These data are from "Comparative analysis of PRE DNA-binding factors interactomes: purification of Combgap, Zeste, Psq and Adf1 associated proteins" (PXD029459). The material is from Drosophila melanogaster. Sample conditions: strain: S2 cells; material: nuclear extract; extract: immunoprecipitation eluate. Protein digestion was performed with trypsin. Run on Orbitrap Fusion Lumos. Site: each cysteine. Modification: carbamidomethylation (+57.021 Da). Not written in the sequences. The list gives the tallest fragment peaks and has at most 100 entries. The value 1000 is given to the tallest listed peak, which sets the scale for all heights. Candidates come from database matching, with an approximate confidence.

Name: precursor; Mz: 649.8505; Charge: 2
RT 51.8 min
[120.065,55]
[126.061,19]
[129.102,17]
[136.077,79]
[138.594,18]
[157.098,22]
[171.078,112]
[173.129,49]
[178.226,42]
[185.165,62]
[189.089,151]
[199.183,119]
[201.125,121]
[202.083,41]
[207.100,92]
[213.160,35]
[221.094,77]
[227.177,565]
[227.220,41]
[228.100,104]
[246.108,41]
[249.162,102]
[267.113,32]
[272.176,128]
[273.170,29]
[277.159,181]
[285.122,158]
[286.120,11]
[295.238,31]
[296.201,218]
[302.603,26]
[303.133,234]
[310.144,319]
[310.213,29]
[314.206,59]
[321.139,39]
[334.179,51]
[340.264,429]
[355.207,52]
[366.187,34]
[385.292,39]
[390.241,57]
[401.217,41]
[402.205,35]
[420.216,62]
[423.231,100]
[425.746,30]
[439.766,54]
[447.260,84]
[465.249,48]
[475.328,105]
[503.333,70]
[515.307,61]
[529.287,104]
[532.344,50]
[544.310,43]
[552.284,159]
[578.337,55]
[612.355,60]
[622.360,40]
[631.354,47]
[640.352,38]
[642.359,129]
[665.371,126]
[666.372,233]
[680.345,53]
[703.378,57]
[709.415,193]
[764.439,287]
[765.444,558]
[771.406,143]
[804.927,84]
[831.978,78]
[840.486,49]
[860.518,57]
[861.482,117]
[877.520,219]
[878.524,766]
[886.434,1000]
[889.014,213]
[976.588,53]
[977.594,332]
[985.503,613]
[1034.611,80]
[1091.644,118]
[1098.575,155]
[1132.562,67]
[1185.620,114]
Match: LSLVDELQEPR
Reliability: 99%
PTMs: none
Monoisotopic mass: 1297.6878 Da
Error: -1.0 ppm
Cleavages seen: 8 of 10
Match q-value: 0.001
Observed mass: 1297.686 Da
Peaks accounted for: y2 +PR (272.176), y3 +E (401.217), y5 +LQ (642.359), y6 +E (771.406), y7 +D (886.434), y8 +V (985.503), y10 +SL (1185.620), b2 +LS (201.125), b3 +L (314.206), b3-H2O (296.201), a2 (173.129)